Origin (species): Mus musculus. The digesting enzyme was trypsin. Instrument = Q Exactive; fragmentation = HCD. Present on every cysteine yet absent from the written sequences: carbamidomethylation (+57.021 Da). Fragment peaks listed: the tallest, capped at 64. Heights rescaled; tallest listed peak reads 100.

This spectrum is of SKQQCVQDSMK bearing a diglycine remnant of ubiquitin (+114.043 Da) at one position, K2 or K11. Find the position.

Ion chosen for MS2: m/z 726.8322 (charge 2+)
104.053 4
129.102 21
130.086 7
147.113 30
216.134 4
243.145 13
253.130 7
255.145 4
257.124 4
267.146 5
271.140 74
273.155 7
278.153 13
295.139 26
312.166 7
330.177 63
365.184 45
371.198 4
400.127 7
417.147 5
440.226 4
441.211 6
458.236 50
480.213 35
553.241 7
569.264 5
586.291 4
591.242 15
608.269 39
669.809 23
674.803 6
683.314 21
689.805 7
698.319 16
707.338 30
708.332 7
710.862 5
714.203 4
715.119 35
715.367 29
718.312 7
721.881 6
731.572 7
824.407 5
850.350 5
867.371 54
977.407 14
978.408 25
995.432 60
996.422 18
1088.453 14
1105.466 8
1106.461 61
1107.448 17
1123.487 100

The site that agrees with b2 at 330.177, y8 at 995.432 and y9 at 1123.487 is K2 and not K11. The site is K2, and the peptide is written SK[GG]QQCVQDSMK.

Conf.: 0.99
Identified fragments:
- 1123.487: y9
- 330.177: b2
- 1106.461: y9-NH3
- 995.432: y8
- 867.371: y7
- 458.236: b3
- 365.184: y3
- 608.269: y5
- 480.213: y4
- 707.338: y6
- 147.113: y1
- 978.408: y8-NH3
- 683.314: y10^2+
- 129.102: y1-H2O
- 591.242: y5-NH3
- 977.407: y8-H2O
- 278.153: y2
- 1105.466: y9-H2O
- 130.086: y1-NH3
- 718.312: precursor-NH3^2+
- 553.241: y9-H2O^2+
- 312.166: b2-H2O
- 674.803: y10-NH3^2+
- 441.211: b3-NH3
- 850.350: y7-NH3
- 569.264: b4-NH3
- 440.226: b3-H2O
- 586.291: b4
- 104.053: M immonium
- 257.124: internal QQ